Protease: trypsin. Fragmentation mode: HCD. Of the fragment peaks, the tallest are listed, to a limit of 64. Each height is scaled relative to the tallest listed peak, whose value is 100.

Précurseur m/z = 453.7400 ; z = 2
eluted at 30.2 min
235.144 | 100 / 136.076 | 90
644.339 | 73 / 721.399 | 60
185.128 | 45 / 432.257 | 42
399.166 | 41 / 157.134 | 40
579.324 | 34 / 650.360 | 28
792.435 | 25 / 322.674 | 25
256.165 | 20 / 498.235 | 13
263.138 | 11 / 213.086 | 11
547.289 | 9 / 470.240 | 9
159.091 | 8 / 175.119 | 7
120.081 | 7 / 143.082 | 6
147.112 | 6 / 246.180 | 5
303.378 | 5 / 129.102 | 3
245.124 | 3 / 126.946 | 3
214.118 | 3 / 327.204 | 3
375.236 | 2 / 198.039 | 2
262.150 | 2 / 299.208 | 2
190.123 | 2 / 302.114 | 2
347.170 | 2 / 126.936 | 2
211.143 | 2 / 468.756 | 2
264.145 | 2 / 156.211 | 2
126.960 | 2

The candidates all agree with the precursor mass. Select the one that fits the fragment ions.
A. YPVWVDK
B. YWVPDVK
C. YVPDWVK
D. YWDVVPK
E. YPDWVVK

YVPDWVK, labeled C. Matched b and y ion counts: 2 for A, 2 for B, 7 for C, 1 for D and 2 for E.

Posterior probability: 0.95
Explained peaks: 129.102 = y1-H2O | 136.076 = imm(Y) | 147.112 = y1 | 159.091 = imm(W) | 213.086 = PD internal | 235.144 = a2 | 245.124 = b2-H2O | 246.180 = y2 | 263.138 = b2 | 302.114 = DW internal | 322.674 = y5++ | 399.166 = PDW internal | 432.257 = y3 | 498.235 = VPDW internal | 547.289 = y4 | 644.339 = y5
Probably mixed in: LAAAFGISR, charge 2, m/z 453.26; its peaks: 175.119 = y1 | 185.128 = b2 | 256.165 = b3 | 262.150 = y2 | 327.204 = b4 | 375.236 = y3 | 579.324 = y5 | 650.360 = y6 | 721.399 = y7 | 792.435 = y8